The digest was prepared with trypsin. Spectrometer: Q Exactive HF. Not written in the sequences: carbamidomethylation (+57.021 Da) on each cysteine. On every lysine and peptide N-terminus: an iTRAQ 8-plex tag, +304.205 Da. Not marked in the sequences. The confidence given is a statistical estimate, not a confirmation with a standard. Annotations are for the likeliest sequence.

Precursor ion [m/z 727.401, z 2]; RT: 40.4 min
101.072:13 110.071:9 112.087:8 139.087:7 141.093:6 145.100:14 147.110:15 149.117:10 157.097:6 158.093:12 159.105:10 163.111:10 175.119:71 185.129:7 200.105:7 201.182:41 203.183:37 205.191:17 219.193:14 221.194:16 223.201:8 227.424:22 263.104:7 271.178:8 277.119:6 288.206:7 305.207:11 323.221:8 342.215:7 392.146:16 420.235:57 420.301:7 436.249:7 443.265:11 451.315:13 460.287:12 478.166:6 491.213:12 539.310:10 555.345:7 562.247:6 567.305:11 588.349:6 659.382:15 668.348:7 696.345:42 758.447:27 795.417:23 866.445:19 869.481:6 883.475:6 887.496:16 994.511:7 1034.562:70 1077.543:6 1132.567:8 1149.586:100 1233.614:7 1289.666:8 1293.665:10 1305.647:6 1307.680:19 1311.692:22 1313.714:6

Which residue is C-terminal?
Arginine (R)

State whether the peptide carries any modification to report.
No modification to report.

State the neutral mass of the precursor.
Using (m/z − 1.00728) × 2, the mass is 1452.787 Da.

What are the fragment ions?
y1 +R	175.12
y2 +L	288.21
y4 +TA	460.29
y5 +Q	588.35
y6 +A	659.38
y7 +V	758.45
y8 +E	887.50
y9 +F	1034.56
b1 +D	420.24
b2 +F	567.31
b3 +E	696.35
b4 +V	795.42
b5 +A	866.45
b6 +Q	994.51
y1-NH3	158.09
y2-NH3	271.18
y3-NH3	342.22
y4-NH3	443.27
y8-H2O	869.48
b7-H2O	1077.54
b8-NH3	1149.59
a2	539.31
a3	668.35
internal AL	185.13
internal FE	277.12
imm Q	101.07
imm R-NH3	112.09

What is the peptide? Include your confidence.
DFEVAQTALR
Est. probability: 99%
Alternative assignments: nothing close

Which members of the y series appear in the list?
y1, y2, y4, y5, y6, y7, y8 and y9.

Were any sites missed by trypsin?
There are none.

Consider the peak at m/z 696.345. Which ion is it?
The annotation at m/z 696.345 is b3, which stands for the first 3 residues (DFE), charge 1+.